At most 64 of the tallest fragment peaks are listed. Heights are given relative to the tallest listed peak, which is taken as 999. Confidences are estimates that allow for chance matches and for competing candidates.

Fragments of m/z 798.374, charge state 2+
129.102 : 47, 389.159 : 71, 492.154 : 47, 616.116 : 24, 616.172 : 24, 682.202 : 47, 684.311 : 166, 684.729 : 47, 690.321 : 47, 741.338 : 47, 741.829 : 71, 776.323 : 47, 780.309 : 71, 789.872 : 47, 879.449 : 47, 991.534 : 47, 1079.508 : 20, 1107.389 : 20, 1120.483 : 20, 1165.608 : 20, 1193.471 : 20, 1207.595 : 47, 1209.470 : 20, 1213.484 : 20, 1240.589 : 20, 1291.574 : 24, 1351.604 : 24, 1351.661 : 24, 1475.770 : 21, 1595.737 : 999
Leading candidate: IDC[Carbamidomethyl]SELGDKWSASK
Match probability: 0.90
PTMs: carbamidomethylation on C3; Calculated monoisotopic mass: 1594.7297 Da; Matched intensity: 66%; Precursor neutral mass: 1594.733 Da
Assigned peaks: 991.534 is y_9; 1207.595 is y_11; 684.311 is y_12^2; 741.829 is y_13^2; 1291.574 is b_11; 129.102 is y_1-H2O; 789.872 is parent-NH3^2; 1595.737 is parent

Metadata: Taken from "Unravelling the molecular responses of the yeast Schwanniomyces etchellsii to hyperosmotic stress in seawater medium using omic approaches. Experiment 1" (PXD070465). Conditions of this sample: organism: Schwanniomyces etchellsii; strain: CECT 11406; material: yeast cells. Enzyme: trypsin. Measured on TripleTOF 6600+.